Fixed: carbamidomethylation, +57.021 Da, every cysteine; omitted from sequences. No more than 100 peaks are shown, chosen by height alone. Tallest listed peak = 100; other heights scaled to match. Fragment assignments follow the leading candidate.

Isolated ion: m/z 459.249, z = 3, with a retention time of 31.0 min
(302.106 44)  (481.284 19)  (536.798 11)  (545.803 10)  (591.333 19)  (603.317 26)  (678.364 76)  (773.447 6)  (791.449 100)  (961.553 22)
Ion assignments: 591.333 (y6), 678.364 (y7 +S), 791.449 (y8 +L), 961.553 (y10 +GI), 481.284 (y10++), 545.803 (y11++ +E), 603.317 (y12++ +D), 536.798 (y11-H2O++)
Candidate: GLDEGILSMKAGGK, 90%
PTMs: none
Elemental formula: C58H102N16O20S
Bond coverage: 6 of 13
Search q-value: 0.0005
Residues whose order the peaks leave open: G1-L2, G5-I6, M9-K14

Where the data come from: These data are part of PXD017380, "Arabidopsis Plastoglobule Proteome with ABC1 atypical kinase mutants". organism=Arabidopsis thaliana. Conditions of this sample: strain: Col-0; time: 2.5 weeks growth; medium: soil, 16 hour photoperiod. The enzyme used for digestion was trypsin. MS/MS acquired on Q Exactive.